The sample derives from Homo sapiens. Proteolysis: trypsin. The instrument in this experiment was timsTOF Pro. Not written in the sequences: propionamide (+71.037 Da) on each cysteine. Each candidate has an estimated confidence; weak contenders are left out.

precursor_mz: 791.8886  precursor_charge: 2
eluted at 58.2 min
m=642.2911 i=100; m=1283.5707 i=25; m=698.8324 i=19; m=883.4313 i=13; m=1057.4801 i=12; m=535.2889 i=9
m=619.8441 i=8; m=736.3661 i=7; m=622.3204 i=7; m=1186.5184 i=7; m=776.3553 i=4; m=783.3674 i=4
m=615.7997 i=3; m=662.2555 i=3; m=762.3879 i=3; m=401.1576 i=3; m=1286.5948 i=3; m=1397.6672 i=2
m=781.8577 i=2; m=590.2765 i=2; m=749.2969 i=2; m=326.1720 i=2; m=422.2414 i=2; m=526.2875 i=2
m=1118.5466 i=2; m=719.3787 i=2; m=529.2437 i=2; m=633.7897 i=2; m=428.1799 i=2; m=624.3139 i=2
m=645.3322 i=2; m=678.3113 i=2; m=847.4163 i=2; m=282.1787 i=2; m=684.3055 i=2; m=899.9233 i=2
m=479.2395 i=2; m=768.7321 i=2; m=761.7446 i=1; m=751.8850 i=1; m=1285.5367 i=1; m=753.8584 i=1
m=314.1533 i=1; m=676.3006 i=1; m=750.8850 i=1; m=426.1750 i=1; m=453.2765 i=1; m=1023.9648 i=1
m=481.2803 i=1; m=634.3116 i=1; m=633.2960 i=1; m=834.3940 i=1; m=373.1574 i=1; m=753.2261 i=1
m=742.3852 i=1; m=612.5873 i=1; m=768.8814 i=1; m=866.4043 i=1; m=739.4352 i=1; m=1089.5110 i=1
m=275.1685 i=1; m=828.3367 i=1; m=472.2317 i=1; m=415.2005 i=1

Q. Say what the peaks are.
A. 642.2911 [y_11²⁺]; 1283.5707 [y_11]; 698.8324 [y_12²⁺]; 883.4313 [y_8]; 1057.4801 [y_9]; 535.2889 [y_5]; 736.3661 [y_7]; 622.3204 [y_6]; 1186.5184 [y_10]; 783.3674 [precursor-NH3²⁺]; 749.2969 [internal PECFNS]; 526.2875 [b_5]; 529.2437 [y_9²⁺]; 282.1787 [b_3-H2O]; 866.4043 [y_8-NH3]; 275.1685 [y_3]

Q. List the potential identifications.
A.
#1 VSLPECFNSPYGAK - 0.99

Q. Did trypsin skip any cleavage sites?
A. None.

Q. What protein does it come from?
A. Omega-amidase NIT2 (NIT2, Q9NQR4), residues 39 to 52.